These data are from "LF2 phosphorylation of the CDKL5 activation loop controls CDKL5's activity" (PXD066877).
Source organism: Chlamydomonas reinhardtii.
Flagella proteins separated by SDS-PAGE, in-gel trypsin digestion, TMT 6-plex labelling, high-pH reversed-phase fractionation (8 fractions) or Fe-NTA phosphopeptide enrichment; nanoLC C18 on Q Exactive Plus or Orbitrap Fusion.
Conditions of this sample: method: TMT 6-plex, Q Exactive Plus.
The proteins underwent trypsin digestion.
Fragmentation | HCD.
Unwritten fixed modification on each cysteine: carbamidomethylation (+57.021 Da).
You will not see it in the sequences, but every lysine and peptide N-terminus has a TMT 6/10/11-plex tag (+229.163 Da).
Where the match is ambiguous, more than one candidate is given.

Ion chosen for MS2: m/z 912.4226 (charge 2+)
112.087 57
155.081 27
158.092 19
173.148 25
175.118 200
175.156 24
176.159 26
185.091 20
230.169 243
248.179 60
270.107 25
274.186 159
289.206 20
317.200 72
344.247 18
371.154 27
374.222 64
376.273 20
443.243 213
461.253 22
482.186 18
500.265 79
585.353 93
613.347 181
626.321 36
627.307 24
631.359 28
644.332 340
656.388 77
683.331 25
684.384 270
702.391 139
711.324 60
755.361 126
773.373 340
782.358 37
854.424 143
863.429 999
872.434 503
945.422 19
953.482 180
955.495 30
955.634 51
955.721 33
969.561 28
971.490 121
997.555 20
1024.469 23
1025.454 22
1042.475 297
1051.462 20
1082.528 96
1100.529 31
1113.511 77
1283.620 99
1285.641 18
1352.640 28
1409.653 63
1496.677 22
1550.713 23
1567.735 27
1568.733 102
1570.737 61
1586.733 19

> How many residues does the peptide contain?
Residue count: 16.

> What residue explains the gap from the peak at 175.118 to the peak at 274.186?
Gap: 99.068 | Match: valine (V) | Residue mass: 99.068

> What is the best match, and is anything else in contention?
SGS(+79.97)GLAPGDEPSGEVR (secure, 99%)

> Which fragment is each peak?
175.118 -> y1, 274.186 -> y2, 644.332 -> y6, 773.373 -> y7, 945.422 -> y9, 1042.475 -> y10, 1113.511 -> y11, 1283.620 -> y13, 317.200 -> b1, 374.222 -> b2, 711.324 -> b5, 782.358 -> b6, 1051.462 -> b9, 158.092 -> y1-NH3, 626.321 -> y6-H2O, 627.307 -> y6-NH3, 755.361 -> y7-H2O, 1024.469 -> y10-H2O, 1025.454 -> y10-NH3, 1352.640 -> y14-H3PO4, 1409.653 -> y15-H3PO4, 443.243 -> b3-H3PO4, 500.265 -> b4-H3PO4, 613.347 -> b5-H3PO4, 684.384 -> b6-H3PO4, 953.482 -> b9-H3PO4, 1082.528 -> b10-H3PO4, 289.206 -> a1, 683.331 -> a5, 863.429 -> p-H3PO4++, 155.081 -> int PG, 185.091 -> int PS, 270.107 -> int PGD, 371.154 -> int EPSG, 112.087 -> imm R-NH3, 230.169 -> intact tag

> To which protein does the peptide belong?
Uncharacterized protein (CHLRE_01g019900v5, A0A2K3E5Z8), residues 272 to 287.

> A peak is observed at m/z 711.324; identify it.
At m/z 711.324: b5, corresponding to the first 5 residues (SGSGL), charge 1+.